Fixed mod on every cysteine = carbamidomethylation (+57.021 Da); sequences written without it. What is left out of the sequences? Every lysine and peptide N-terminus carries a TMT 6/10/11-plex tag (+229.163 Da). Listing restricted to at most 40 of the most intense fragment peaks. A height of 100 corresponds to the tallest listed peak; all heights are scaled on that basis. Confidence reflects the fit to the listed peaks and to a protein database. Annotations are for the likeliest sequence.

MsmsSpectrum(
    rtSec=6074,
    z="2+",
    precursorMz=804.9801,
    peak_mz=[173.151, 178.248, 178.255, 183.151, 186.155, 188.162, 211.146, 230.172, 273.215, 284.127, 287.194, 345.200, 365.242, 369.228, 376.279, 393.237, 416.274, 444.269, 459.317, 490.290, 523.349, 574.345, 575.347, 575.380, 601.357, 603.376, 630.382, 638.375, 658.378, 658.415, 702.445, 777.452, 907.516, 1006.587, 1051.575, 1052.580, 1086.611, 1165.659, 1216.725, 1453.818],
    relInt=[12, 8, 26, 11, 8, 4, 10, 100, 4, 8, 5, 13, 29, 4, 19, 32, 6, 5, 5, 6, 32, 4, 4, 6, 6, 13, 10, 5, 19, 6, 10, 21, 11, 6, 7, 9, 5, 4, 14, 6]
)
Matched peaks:
- 230.172: tag ion
- 284.127: int. PAD
- 365.242: a1
- 376.279: y1
- 393.237: b1
- 490.290: b2
- 523.349: y2
- 575.380: a3
- 603.376: b3
- 638.375: y3
- 702.445: b4
- 907.516: y6
- 1006.587: y7
- 1086.611: b8
- 1216.725: y9
Match: YPLVTPADFK
Assignment confidence: high
Chemical formula: C72[13C]8H123N13[15N]2O19; Calculated monoisotopic mass: 1607.9329 Da; Matched intensity: 57%; Bond coverage: 7 of 9; Protein: TRAP dicarboxylate transporter, DctP subunit (Dhaf_1067, B8FZQ3); Residues: 183-192; Species: Desulfitobacterium hafniense; Observed mass: 1607.946 Da; Residues whose order the peaks leave open: T5-A7

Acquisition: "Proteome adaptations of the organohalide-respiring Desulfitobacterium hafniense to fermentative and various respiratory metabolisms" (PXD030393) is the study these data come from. Species of origin: Desulfitobacterium hafniense DCB-2. Recorded for this sample: strain: DCB-2; material: cells; extract: OFF-Gel peptide fraction; fraction: 07. Digestion of the proteins employed trypsin. The instrument in this experiment was Orbitrap Fusion Lumos; ions were fragmented by HCD.